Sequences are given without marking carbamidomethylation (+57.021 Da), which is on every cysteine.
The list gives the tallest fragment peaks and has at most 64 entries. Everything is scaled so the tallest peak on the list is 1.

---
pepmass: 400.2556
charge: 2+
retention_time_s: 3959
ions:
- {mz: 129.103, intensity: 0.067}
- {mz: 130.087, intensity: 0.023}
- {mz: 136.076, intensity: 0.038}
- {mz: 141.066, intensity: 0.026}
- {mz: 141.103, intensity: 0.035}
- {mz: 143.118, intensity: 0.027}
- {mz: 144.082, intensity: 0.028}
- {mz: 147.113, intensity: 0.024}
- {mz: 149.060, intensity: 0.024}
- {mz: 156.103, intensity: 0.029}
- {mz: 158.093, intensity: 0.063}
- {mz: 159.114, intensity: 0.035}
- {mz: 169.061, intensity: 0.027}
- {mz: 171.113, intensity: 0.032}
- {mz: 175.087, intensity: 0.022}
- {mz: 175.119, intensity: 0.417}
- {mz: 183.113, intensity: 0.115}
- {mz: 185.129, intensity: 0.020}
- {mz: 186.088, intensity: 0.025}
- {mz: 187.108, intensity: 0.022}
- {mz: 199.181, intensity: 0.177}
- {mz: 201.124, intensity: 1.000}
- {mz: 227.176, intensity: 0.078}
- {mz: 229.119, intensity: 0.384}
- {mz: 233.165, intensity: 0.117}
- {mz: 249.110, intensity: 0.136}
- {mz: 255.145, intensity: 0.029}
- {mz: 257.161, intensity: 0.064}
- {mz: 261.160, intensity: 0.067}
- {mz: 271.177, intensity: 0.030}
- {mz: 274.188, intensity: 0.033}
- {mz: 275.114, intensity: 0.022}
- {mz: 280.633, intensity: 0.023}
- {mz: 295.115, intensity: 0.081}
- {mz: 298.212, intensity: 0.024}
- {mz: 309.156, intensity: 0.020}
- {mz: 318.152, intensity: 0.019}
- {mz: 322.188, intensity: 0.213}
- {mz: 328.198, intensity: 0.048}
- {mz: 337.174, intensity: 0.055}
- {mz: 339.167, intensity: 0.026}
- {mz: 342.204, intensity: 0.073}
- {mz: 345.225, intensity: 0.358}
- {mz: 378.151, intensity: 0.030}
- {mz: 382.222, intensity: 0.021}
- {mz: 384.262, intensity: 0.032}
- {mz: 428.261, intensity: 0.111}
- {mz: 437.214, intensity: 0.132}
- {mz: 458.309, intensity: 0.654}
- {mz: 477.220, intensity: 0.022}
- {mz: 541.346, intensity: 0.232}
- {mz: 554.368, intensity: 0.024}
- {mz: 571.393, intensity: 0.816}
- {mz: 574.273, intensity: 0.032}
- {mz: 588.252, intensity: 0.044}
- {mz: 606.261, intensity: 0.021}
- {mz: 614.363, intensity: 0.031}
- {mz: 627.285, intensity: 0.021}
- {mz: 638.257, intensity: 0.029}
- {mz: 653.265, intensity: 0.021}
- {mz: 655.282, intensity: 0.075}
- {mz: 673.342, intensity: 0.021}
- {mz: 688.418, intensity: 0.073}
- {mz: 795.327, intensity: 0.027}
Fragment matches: y_1 175.119, y_2 274.188, y_3 345.225, y_4 458.309, y_5 571.393, b_2 229.119, b_3 342.204, y_1-NH3 158.093, y_2-NH3 257.161, y_3-NH3 328.198, y_5-NH3 554.368, a_2 201.124, int. AV-CO 143.118, int. AV 171.113, int. IA 185.129, int. LL-CO 199.181, int. LL 227.176, int. LIA 298.212
Putative peptide: DLLIAVR (30%) or DLLLAVR (30%) or DLILAVR (30%)
The I/L forms fit the peaks equally well.
Neutral mass: 798.497 Da

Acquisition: Organism of origin: Chlamydomonas reinhardtii. Mildly lysed cells crosslinked with DMTMM, thylakoids purified and separated by BN-PAGE; LHL4 bands excised, re-crosslinked, in-gel digested; 180 min LC gradient, Orbitrap Exploris 480, stepped HCD, charge 3-8. The digest was prepared with trypsin. The instrument in this experiment was Orbitrap Exploris 480.